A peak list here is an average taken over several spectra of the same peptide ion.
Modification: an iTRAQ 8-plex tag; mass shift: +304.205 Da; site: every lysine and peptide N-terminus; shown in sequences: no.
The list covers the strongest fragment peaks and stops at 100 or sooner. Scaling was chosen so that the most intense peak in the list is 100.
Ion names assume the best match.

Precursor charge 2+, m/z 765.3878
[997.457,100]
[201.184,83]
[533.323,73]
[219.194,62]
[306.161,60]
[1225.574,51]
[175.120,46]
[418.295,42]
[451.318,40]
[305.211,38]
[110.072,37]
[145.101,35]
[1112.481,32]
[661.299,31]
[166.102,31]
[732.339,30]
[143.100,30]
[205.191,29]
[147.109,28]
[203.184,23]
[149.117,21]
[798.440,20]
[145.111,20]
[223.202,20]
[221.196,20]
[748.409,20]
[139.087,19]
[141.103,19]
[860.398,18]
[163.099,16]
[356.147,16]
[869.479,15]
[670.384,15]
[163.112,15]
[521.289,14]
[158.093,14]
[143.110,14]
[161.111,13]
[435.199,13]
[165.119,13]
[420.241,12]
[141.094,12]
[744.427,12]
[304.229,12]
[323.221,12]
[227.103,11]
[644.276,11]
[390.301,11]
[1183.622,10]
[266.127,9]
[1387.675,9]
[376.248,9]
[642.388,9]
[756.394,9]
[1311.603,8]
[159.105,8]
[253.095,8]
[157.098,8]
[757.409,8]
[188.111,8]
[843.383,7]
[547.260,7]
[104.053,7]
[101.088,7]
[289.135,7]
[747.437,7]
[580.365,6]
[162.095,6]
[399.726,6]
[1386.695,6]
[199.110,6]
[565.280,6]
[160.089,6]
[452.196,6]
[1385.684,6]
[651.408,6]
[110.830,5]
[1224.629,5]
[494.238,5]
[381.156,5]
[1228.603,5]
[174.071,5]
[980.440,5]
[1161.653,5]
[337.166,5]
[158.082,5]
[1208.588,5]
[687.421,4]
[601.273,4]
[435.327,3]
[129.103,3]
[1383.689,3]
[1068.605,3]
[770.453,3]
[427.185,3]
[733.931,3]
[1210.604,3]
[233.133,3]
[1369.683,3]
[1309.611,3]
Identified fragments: 175.120 -> y1 +R; 306.161 -> y2 +M; 435.199 -> y3 +E; 661.299 -> y5 +PE; 732.339 -> y6 +A; 860.398 -> y7 +Q; 997.457 -> y8 +H; 1112.481 -> y9 +D; 418.295 -> b1 +L; 533.323 -> b2 +D; 670.384 -> b3 +H; 798.440 -> b4 +Q; 869.479 -> b5 +A; 1224.629 -> b8 +PEE; 158.093 -> y1-NH3; 289.135 -> y2-NH3; 644.276 -> y5-NH3; 843.383 -> y7-NH3; 980.440 -> y8-NH3; 390.301 -> a1; 642.388 -> a3; 770.453 -> a4; 756.394 -> precursor-H2O²⁺; 337.166 -> int(HQA); 356.147 -> int(PEE); 381.156 -> int(DHQ); 427.185 -> int(APEE); 452.196 -> int(DHQA); 104.053 -> Imm-M; 110.072 -> Imm-H; 305.211 -> intact tag
Assignment: LDHQAPEEMR
Confidence: 99%
PTMs: only the fixed ones
Backbone bonds with an ion: 8 of 9
Protein's organism: Escherichia coli
Residues whose order the peaks leave open: P6-E7

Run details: Sample organism: Escherichia coli. The fragments were produced by HCD.